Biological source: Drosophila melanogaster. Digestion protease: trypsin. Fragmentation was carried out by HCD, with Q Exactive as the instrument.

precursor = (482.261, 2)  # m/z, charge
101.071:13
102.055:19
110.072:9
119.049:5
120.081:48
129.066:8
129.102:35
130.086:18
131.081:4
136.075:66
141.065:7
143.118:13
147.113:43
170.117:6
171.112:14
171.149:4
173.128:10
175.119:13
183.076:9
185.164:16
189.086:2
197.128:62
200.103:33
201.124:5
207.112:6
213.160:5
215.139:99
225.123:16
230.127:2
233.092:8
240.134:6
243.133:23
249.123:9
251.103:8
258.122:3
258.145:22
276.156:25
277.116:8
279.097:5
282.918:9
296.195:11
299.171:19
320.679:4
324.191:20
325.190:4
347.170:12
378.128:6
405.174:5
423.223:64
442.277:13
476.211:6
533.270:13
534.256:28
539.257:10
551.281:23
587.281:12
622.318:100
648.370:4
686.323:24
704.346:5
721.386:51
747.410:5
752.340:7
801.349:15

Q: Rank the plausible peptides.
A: ELVAQFEK
Confidence: 99%

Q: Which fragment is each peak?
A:
m/z 101.071: Q immonium
m/z 102.055: a1
m/z 120.081: F immonium
m/z 129.102: y1-18
m/z 130.086: y1-17
m/z 143.118: int. VA-28
m/z 147.113: y1
m/z 171.112: int. VA
m/z 185.164: int. LV-28
m/z 200.103: int. AQ
m/z 213.160: int. LV
m/z 215.139: a2
m/z 225.123: b2-18
m/z 243.133: b2
m/z 249.123: int. FE-28
m/z 258.145: y2-18
m/z 276.156: y2
m/z 277.116: int. FE
m/z 299.171: int. VAQ
m/z 324.191: b3-18
m/z 347.170: int. AQF
m/z 405.174: int. QFE
m/z 423.223: y3
m/z 476.211: int. AQFE
m/z 533.270: y4-18
m/z 534.256: y4-17
m/z 551.281: y4
m/z 622.318: y5
m/z 721.386: y6

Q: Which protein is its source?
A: rRNA biogenesis protein RRP36 (Dmel\CG8461, Q9VFJ1), residues 208 to 215.

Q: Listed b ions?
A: b2.

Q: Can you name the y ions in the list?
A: y1, y2, y3, y4, y5 and y6.

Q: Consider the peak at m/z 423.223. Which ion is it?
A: m/z 423.223 is identified as y3, representing the last 3 residues (FEK), charge 1+.